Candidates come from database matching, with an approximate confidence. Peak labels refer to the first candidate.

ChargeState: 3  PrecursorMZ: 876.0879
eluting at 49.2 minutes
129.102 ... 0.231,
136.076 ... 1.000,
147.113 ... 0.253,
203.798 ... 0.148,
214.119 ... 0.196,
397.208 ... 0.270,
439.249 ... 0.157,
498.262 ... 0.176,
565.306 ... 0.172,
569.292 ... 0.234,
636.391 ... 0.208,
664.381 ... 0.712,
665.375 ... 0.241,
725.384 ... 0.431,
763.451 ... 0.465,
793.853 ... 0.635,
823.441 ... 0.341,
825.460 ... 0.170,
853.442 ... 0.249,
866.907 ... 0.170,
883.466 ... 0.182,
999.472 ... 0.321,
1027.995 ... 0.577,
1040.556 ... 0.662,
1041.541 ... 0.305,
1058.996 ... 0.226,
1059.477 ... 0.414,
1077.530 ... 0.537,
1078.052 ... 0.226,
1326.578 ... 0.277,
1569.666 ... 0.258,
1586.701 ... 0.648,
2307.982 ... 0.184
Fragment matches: 147.113 = y1 +K | 397.208 = y3 +YS | 498.262 = y4 +T | 569.292 = y5 +A | 725.384 = y7 +GV | 853.442 = y8 +Q | 1326.578 = y12 | 1586.701 = y14 +PY | 793.853 = y14^2+ | 565.306 = b6 | 664.381 = b7 +V | 763.451 = b8 +V | 439.249 = b9^2+ +N | 1040.556 = b10 +Y | 129.102 = y1-H2O | 1569.666 = y14-NH3 | 214.119 = internal VN | 136.076 = Imm-Y
Top candidate: LHGGSLVVNYPYDDNEQGVATYSK (99%)
Elemental formula: C116H172N30O40; Calculated mass: 2625.2347 Da; Precursor mass error: +2.7 ppm; Intensity explained: 62%; Protein match: Carboxypeptidase D (Cpd, O89001); Position in protein: 669-692; Taxon: Mus musculus; Peptide ends: one end was not made by the enzyme

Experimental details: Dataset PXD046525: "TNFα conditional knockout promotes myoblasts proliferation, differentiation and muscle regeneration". The material is from Mus musculus. Digestion protease: trypsin. The measurements used Orbitrap Exploris 480 as the mass spectrometer and HCD for fragmentation.